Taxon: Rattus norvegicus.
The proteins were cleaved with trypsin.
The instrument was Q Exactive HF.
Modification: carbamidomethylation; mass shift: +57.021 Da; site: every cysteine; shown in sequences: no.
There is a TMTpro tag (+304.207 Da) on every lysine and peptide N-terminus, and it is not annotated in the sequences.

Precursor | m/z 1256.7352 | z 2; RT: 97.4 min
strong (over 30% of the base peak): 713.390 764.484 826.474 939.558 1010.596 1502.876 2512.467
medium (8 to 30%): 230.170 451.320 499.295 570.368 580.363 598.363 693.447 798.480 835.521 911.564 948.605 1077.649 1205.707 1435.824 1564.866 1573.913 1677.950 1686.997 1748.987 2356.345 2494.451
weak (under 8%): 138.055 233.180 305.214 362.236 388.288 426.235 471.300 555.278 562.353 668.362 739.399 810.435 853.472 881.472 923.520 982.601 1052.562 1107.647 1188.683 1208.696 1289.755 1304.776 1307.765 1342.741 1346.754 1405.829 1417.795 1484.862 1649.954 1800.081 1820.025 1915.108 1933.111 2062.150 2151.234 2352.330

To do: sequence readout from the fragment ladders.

At charge 2+, a precursor m/z of 1256.7352 gives a neutral mass of 2511.456 Da.

y series from the C-terminal end, starting value H2O + H+ (19.018):
y1 451.320: +432.302 = K(+304.21)
y2 580.363: +129.043 = E
y3 693.447: +113.084 = L/I
y4 764.484: +71.037 = A
y5 835.521: +71.037 = A
y6 948.605: +113.084 = L/I
y7 1077.649: +129.044 = E
y8 1205.707: +128.058 = Q
y9 1304.776: +99.069 = V
y10 1405.829: +101.053 = T
y11 1502.876: +97.047 = P
y12 1573.913: +71.037 = A
y13 1686.997: +113.084 = L/I
y14 1800.081: +113.084 = L/I
y15 1915.108: +115.027 = D
y17 2151.234: +236.126 = possibly H + V
Gap between the last y ion and the whole peptide (MH+): 361.23 = G with the terminal +304.21

b ions: N-terminus first, starting mass one proton (1.007):
b1 362.236: +361.229 = G with the terminal +304.21
b2 499.295: +137.059 = H
b3 598.363: +99.068 = V
b4 713.390: +115.027 = D
b5 826.474: +113.084 = L/I
b6 939.558: +113.084 = L/I
b7 1010.596: +71.038 = A
b8 1107.647: +97.051 = P
b9 1208.696: +101.049 = T
b10 1307.765: +99.069 = V
b11 1435.824: +128.059 = Q
b12 1564.866: +129.042 = E
b13 1677.950: +113.084 = L/I
b14 1748.987: +71.037 = A
b15 1820.025: +71.038 = A
b16 1933.111: +113.086 = L/I
b17 2062.150: +129.039 = E
MH+ less water exceeds the last b ion by 432.30, corresponding to K(+304.21)

This spectrum was matched to GHVDILAPTVQELAALEK, which has a computed mass of 2511.456 Da. These steps cannot tell L from I.

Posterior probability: 0.99
Annotation:
1010.596 b7
713.390 b4
2512.467 precursor
939.558 b6
826.474 b5
1502.876 y11
764.484 y4
451.320 y1
693.447 y3
499.295 b2
598.363 b3
580.363 y2
835.521 y5
1573.913 y12
1564.866 b12
948.605 y6
1205.707 y8
798.480 a5
1677.950 b13
1748.987 b14
1686.997 y13
1077.649 y7
570.368 a3
911.564 a6
1435.824 b11
471.300 a2
1307.765 b10
362.236 b1
305.214 whole tag
1188.683 y8-NH3
1820.025 b15
1800.081 y14
1304.776 y9
1289.755 b10-H2O
1484.862 y11-H2O
555.278 int. PTVQE
1208.696 b9
982.601 a7
1915.108 y15
668.362 int. PTVQEL
1649.954 a13
2062.150 b17
426.235 int. PTVQ
1405.829 y10
1933.111 b16
2151.234 y17
1107.647 b8
562.353 y2-H2O